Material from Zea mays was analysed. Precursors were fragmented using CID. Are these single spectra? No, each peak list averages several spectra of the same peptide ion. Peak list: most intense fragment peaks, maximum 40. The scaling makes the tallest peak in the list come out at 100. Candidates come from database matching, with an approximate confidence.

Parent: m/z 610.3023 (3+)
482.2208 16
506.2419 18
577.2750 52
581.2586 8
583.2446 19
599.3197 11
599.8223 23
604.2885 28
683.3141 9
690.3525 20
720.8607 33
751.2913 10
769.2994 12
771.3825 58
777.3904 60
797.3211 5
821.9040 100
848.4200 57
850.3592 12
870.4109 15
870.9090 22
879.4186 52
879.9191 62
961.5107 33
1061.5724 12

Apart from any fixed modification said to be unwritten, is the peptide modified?
No, none.

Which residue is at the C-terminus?
K, lysine.

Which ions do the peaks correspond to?
821.9040: y_15++; 879.9191: y_16++ isotope; 777.3904: y_7; 771.3825: y_14++; 848.4200: y_8; 879.4186: y_16++; 577.2750: y_5; 720.8607: y_13++; 961.5107: y_9; 604.2885: precursor-H2O+++; 870.9090: y_16-NH3++; 690.3525: y_6; 506.2419: y_4; 482.2208: b_9-H2O++; 870.4109: y_16-H2O++; 769.2994: b_7; 850.3592: b_8-H2O; 599.3197: y_11++; 751.2913: b_7-H2O

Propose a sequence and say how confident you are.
{"ADTTNEHVLASLAEETK": 0.99}

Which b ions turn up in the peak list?
b7.

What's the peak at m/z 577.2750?
You are looking at y_5 at m/z 577.2750, which corresponds to the last 5 residues (AEETK), charge 1+.